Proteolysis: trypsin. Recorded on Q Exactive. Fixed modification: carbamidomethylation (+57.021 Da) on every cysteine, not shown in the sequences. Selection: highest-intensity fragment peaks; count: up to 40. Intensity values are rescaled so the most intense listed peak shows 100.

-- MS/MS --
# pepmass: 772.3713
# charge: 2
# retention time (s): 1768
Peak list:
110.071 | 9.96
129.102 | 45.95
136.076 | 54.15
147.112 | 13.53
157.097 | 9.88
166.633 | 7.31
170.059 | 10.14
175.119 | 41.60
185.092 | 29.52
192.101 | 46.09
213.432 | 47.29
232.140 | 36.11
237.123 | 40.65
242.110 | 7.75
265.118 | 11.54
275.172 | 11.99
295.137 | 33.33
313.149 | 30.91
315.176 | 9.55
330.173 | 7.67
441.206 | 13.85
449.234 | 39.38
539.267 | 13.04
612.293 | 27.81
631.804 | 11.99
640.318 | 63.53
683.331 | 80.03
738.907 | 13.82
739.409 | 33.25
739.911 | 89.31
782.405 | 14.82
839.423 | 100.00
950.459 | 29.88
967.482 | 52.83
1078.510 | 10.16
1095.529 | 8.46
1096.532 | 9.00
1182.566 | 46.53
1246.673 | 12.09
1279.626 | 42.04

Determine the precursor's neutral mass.
Result 1542.728 Da; calc: (m/z − 1.00728) × 2.

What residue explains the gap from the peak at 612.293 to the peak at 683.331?
The spacing comes out at 71.038. That corresponds to alanine (A), residue mass 71.037.

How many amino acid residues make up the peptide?
Residues: 15.

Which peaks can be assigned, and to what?
m/z 147.112: y(1)
m/z 275.172: y(3)
m/z 449.234: y(5)
m/z 612.293: y(6)
m/z 683.331: y(7)
m/z 782.405: y(8)
m/z 839.423: y(9)
m/z 967.482: y(10)
m/z 1279.626: y(13)
m/z 640.318: y(13) 2+
m/z 265.118: b(2)
m/z 1095.529: b(10)
m/z 129.102: y(1)-H2O
m/z 950.459: y(10)-NH3
m/z 1078.510: y(11)-NH3
m/z 539.267: y(11)-H2O 2+
m/z 631.804: y(13)-NH3 2+
m/z 237.123: a(2)
m/z 157.097: int GV
m/z 185.092: int PS
m/z 295.137: int PSQ-H2O
m/z 313.149: int PSQ
m/z 441.206: int PSQQ
m/z 136.076: Y immonium
m/z 1096.532: b(10) 13C

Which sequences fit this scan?
1. YTPSQQGVAYSSGAK - 99%

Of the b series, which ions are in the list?
b2 and b10.

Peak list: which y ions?
y1, y3, y5, y6, y7, y8, y9, y10 and y13.

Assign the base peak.
The ion observed at m/z 839.423 is y(9). It represents the last 9 residues (GVAYSSGAK), charge 1+.

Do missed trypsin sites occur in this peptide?
It has none.